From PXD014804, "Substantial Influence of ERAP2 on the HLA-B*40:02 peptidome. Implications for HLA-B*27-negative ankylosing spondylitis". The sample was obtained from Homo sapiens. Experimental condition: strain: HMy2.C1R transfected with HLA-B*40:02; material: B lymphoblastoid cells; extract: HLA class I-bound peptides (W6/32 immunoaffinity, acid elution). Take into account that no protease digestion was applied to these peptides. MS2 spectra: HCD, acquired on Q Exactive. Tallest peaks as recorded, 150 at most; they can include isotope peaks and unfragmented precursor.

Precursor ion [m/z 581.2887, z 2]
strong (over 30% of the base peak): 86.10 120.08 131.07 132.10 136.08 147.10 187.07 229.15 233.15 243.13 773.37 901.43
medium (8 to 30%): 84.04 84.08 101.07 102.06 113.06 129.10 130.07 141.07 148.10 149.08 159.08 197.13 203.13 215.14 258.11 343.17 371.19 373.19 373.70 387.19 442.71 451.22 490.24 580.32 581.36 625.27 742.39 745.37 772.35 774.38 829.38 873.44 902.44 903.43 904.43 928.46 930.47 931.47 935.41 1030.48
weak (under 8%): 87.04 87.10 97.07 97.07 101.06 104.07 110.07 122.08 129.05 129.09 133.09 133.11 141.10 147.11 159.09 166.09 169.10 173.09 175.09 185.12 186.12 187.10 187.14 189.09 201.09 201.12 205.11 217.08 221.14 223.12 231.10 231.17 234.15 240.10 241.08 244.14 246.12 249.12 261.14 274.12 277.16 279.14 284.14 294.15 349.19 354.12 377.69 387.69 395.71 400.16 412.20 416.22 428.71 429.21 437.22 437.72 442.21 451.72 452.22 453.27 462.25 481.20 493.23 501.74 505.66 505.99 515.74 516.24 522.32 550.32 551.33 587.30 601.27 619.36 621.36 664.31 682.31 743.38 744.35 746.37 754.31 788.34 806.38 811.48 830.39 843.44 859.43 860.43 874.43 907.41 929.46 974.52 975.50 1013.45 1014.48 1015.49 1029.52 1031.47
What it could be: {"GERFPWQEL": 0.99}
PTMs: none; Elemental formula: C54H76N14O15; Cleavages seen: 7 of 8; Protein's organism: Homo sapiens; Observed mass: 1160.563 Da
Ions assigned: 84.04 Imm-E-H2O, 86.10 Imm-L/I, 87.10 Imm-L/I isotope, 101.07 Imm-Q, 102.06 Imm-E, 120.08 Imm-F, 132.10 y1, 133.11 y1 isotope, 159.08 a2, 159.09 Imm-W, 187.07 b2, 243.13 y2-H2O, 244.14 y2-H2O isotope, 261.14 y2, 294.15 b5++, 343.17 b3, 371.19 y3-H2O, 387.19 b6++, 387.69 b6++ isotope, 412.20 int(PWQ), 442.21 b7-H2O++, 442.71 b7-NH3++, 451.22 b7++, 451.72 b7++ isotope, 452.22 b7++ 2nd isotope, 462.25 a4, 490.24 b4, 515.74 b8++, 516.24 b8++ isotope, 587.30 b5, 745.37 a6, 773.37 b6, 774.38 b6 isotope, 873.44 a7, 874.43 a7 isotope, 901.43 b7, 902.44 b7 isotope, 975.50 y7, 1013.45 b8-NH3, 1030.48 b8, 1031.47 b8 isotope